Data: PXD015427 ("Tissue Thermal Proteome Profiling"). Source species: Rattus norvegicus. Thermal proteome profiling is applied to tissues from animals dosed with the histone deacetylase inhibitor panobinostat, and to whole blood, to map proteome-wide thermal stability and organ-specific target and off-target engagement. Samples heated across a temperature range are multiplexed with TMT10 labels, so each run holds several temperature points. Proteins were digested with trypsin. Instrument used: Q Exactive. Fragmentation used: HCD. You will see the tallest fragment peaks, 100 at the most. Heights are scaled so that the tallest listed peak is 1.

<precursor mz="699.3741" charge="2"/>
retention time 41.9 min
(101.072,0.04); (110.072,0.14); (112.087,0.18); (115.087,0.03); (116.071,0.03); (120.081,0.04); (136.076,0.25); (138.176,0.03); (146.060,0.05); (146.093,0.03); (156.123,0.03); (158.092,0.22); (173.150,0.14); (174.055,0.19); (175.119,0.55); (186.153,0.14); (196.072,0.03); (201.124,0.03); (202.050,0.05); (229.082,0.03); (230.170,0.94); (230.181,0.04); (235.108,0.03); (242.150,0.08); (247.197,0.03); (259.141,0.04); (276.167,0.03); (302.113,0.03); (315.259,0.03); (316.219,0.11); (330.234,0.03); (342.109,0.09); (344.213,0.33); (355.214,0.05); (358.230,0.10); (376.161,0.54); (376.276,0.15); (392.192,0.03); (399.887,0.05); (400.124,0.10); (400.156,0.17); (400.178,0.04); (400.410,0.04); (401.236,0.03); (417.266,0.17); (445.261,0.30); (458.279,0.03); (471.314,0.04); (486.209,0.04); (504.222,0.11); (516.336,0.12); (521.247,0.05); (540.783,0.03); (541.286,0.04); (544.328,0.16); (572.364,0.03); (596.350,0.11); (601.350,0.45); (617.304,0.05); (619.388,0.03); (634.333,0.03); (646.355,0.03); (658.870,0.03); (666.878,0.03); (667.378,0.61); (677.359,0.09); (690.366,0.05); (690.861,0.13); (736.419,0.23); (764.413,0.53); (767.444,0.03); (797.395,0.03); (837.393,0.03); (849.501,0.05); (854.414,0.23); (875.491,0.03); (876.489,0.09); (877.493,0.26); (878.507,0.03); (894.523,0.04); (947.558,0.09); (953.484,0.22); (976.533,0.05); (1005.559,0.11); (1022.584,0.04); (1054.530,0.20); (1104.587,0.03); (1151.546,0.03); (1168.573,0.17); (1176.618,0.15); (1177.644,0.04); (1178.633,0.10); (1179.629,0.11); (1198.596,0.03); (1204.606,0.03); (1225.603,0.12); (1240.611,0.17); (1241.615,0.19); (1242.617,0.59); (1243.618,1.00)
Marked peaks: 175.119 y1 +R | 521.247 y3 +QW(+31.99) | 634.333 y4 +L | 797.395 y5 +Y | 854.414 y6 +G | 953.484 y7 +V | 1054.530 y8 +T | 344.213 b1 +(+229.16)-N | 445.261 b2 +T | 544.328 b3 +V | 601.350 b4 +G | 764.413 b5 +Y | 877.493 b6 +L | 1005.559 b7 +Q | 158.092 y1-17 | 376.161 y2-17 | 504.222 y3-17 | 617.304 y4-17 | 837.393 y6-17 | 316.219 a1 | 417.266 a2 | 516.336 a3 | 736.419 a5 | 849.501 a6 | 690.366 p-18^2 | 690.861 p-17^2 | 101.072 imm. Q | 112.087 imm. R-17 | 136.076 imm. Y | 230.170 tag ion
Best candidate: (+229.16)-NTVGYLQW(+31.99)R [90%]
Error: +2.5 ppm
Organism: Rattus norvegicus
Precursor neutral mass: 1396.734 Da
Order not fixed by the main ion series: none